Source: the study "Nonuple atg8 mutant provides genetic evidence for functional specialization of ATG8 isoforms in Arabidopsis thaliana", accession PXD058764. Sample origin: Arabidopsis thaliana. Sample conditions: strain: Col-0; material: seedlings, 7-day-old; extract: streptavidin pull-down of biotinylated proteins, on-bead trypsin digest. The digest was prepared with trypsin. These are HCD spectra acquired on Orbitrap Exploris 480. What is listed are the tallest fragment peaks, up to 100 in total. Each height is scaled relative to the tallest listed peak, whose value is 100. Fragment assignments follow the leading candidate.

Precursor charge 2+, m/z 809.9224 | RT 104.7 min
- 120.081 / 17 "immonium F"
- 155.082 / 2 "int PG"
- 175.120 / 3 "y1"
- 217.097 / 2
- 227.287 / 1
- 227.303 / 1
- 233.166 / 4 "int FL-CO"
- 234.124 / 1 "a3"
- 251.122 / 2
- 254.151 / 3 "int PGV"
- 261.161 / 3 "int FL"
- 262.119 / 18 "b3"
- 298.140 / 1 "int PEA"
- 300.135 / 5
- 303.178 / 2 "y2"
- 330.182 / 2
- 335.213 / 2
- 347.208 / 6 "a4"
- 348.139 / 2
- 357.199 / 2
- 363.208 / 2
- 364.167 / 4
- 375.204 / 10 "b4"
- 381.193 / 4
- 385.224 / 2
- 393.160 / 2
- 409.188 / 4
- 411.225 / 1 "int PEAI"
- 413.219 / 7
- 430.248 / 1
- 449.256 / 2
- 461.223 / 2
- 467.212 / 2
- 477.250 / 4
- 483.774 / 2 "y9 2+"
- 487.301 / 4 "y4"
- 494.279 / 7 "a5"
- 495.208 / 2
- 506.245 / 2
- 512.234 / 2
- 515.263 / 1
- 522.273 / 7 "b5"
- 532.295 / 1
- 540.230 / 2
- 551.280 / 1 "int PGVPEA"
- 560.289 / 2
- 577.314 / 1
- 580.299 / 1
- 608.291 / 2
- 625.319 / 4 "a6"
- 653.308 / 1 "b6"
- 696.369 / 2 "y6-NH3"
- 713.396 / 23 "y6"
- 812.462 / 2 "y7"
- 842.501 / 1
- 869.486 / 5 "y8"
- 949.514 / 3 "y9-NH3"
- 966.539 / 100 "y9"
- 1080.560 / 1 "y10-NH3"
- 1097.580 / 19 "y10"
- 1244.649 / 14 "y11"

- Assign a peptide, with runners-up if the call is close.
  GGFLFMPGVPEAIQR 99%